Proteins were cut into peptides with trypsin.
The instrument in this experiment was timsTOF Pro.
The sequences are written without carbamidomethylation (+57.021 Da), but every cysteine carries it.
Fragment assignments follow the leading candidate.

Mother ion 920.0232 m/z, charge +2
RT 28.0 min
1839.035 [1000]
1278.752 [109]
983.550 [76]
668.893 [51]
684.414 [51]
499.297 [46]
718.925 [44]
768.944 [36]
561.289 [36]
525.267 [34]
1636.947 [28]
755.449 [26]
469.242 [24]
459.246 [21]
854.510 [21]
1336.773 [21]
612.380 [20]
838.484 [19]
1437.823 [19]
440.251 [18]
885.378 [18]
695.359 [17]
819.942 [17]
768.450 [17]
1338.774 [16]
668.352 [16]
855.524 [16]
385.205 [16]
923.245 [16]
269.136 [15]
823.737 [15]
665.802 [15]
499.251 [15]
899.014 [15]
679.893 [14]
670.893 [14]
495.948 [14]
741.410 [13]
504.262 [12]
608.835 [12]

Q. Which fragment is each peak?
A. b4-H2O at 385.205; y4 at 499.297; b5 at 504.262; b6 at 561.289; y6 at 684.414; y14++ at 718.925; y7 at 755.449; y15++ at 768.450; y8 at 854.510; y9 at 983.550; y12 at 1278.752; b15 at 1437.823; y16 at 1636.947; prec at 1839.035

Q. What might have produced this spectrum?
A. {"TTTVTGPVVEVAGKPQVR": "99%"}

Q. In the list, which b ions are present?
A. b5, b6 and b15.

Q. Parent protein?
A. Cell division protein DipM (dipM, A0A0H3C9Q9), residues 106 to 123.

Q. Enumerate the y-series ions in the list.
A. y4, y6, y7, y8, y9, y12, y14, y15 and y16.

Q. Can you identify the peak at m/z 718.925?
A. It is y14++ at m/z 718.925: the last 14 residues (TGPVVEVAGKPQVR), charge 2+.